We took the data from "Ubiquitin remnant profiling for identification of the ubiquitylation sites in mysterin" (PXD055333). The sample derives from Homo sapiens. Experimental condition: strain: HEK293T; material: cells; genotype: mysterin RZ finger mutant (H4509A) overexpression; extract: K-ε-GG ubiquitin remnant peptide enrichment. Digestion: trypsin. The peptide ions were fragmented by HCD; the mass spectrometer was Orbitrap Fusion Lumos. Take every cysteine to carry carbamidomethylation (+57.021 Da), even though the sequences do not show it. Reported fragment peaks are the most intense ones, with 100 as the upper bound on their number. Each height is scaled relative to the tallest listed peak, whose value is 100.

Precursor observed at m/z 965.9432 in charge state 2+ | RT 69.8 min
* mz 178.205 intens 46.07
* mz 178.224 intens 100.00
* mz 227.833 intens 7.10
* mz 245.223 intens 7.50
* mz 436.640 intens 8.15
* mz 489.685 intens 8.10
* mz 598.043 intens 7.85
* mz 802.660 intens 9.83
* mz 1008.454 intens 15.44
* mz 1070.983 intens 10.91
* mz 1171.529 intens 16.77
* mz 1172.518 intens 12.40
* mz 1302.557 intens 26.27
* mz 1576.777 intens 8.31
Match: K(+114.04)GTDIMYTGTLDCWR
Reliability: 60%
Close rivals: -
Measured neutral mass: 1929.872 Da
Ions assigned:
1008.454: y8
1171.529: y9
1302.557: y10